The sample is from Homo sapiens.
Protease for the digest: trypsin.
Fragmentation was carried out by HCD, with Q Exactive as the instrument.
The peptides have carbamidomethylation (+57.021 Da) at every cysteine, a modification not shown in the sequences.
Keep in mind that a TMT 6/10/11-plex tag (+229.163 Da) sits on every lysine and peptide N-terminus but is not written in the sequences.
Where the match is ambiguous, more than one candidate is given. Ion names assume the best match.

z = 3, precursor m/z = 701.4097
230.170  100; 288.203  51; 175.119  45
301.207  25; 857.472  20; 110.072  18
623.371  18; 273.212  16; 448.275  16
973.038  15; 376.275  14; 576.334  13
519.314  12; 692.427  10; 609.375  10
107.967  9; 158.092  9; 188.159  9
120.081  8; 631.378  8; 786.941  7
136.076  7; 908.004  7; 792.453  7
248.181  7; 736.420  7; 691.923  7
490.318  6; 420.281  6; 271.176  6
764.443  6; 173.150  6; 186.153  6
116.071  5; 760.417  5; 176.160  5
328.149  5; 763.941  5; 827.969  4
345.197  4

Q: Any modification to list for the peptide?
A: None to report.

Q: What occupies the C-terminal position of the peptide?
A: Residue: arginine (R).

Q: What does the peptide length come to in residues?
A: 15 residues.

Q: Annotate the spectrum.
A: 230.170 intact tag; 288.203 y2; 175.119 y1; 301.207 b1; 857.472 y7; 623.371 b8^2; 273.212 a1; 448.275 b2; 576.334 b4; 519.314 b3; 158.092 y1-17; 120.081 immonium F; 631.378 y5; 786.941 b11^2; 908.004 b13^2; 792.453 y12^2; 736.420 b10^2; 420.281 a2; 271.176 y2-17; 764.443 y11^2 iso1; 760.417 b6; 328.149 int. PET; 763.941 y11^2; 827.969 y13^2

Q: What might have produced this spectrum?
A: {"AFAGPSQKPETIELR": "fairly high"}